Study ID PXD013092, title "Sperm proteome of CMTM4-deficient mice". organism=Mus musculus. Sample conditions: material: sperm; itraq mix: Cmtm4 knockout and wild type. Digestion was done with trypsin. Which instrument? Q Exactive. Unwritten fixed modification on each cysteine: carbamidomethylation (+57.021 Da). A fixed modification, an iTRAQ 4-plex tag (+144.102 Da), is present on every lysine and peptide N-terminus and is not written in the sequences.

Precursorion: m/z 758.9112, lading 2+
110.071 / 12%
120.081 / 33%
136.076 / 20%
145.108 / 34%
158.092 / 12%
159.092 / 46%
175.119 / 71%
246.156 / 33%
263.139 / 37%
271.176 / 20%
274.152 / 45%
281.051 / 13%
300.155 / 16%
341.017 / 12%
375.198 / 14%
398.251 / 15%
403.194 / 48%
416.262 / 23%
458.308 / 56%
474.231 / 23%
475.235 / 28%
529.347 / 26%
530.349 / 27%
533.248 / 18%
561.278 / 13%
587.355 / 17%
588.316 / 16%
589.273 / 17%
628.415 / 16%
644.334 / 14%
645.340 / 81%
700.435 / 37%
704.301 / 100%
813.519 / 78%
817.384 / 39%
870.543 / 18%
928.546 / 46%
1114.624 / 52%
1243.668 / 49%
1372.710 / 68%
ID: EEWDIIEGLIR [firm, 99%]
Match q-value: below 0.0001
Protein match: 2,4-dienoyl-CoA reductase [(3E)-enoyl-CoA-producing], mitochondrial (Decr1, Q9CQ62)
Protein positions: 320-330
Taxon: Mus musculus
Order taken from the database: G8-I10
Marked peaks:
- 175.119: y1
- 458.308: y4
- 587.355: y5
- 700.435: y6
- 813.519: y7
- 928.546: y8
- 1114.624: y9
- 1243.668: y10
- 274.152: b1
- 403.194: b2
- 589.273: b3
- 704.301: b4
- 817.384: b5
- 158.092: y1-NH3
- 271.176: y2-NH3
- 246.156: a1
- 375.198: a2
- 561.278: a3
- 300.155: internal-IEG
- 159.092: W immonium
- 145.108: tag ion